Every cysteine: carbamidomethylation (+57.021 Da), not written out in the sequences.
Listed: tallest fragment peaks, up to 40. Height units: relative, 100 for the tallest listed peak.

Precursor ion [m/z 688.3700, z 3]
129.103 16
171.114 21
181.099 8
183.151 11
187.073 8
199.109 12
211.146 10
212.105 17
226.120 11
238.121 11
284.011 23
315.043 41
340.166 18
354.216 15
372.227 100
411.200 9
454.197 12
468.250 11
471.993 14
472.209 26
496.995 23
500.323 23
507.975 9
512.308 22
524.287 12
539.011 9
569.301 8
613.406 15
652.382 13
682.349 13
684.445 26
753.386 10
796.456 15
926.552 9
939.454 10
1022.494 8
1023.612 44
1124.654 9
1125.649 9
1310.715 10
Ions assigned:
- 372.227: y4
- 500.323: y5
- 613.406: y6
- 684.445: y7
- 926.552: y9
- 1023.612: y10
- 512.308: y10^2
- 1124.654: y11
- 1310.715: y13
- 796.456: y16^2
- 199.109: b2
- 472.209: b5
- 682.349: b7
- 753.386: b8
- 939.454: b10
- 129.103: y1-H2O
- 354.216: y4-H2O
- 181.099: b2-H2O
- 238.121: b3-H2O
- 454.197: b5-H2O
- 1022.494: b11-H2O
- 171.114: a2
- 183.151: PL-CO internal
- 187.073: GE internal
- 211.146: PL internal
- 212.105: PN internal
- 226.120: PGA internal
- 340.166: PNQ internal
- 411.200: PNQA internal
- 468.250: PLAGE internal
- 524.287: PNQAL internal
- 569.301: PLAGET internal
- 652.382: PNQALK internal
- 1125.649: y11 13C
Candidate: PTGSEPLAGETPNQALKPGAK
P(correct): 99%
Mods: none; Chemical formula: C89H147N25O31; Mass error: +9.0 ppm; Backbone bonds with an ion: 11 of 20; Protein match: DNA excision repair protein ERCC-1 (ERCC1, P07992); Residues: 77-97; Observed mass: 2062.088 Da; Residues whose order the peaks leave open: P1-T2, G3-E5, P6-L7, G9-E10, N13-Q14, P18-K21

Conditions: The biological material was derived from Homo sapiens. Ion dissociation was performed by HCD.